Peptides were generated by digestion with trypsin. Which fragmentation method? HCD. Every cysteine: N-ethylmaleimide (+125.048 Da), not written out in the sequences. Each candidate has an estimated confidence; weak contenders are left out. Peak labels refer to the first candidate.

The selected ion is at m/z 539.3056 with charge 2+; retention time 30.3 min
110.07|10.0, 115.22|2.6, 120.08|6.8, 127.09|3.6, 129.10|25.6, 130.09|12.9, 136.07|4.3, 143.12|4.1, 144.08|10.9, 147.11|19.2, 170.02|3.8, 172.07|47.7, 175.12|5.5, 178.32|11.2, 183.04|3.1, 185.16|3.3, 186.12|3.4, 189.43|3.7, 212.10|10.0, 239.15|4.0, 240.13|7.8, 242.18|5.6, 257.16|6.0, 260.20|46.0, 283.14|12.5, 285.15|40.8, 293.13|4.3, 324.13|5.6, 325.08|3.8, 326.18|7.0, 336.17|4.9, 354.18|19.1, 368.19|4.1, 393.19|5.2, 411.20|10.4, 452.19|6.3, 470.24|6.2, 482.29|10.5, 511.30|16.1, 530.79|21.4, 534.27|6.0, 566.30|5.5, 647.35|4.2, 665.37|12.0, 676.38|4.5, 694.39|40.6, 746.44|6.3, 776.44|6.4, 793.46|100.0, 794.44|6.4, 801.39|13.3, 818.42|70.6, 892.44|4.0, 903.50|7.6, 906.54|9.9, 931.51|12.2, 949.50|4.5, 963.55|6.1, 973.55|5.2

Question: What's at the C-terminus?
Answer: K = lysine.

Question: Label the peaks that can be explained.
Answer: y1-H2O 129.10, y1-NH3 130.09, immonium Y 136.07, a2 144.08, y1 147.11, b2 172.07, y2-H2O 242.18, a3 257.16, y2 260.20, b3 285.15, y8²⁺ 482.29, precursor-NH3²⁺ 530.79, int. VYRD 534.27, y5-H2O 676.38, y5 694.39, y6-NH3 776.44, y6 793.46, b7-NH3 801.39, b7 818.42, a8 903.50, y7 906.54, b8 931.51, y8 963.55

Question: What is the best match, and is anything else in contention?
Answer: NGIVYRDLK
Reliability: 99%

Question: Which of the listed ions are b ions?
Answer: b2, b3, b7 and b8.

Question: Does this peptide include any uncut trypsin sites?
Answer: 1: after R6.

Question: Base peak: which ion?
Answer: At m/z 793.46: y6, corresponding to the last 6 residues (VYRDLK), charge 1+.

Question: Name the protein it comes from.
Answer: protein kinase C (FGENESH: predicted gene_14.205, A0A0K3CMC6, Rhodotorula toruloides), residues 1508 to 1516 (shared; other genes: 3).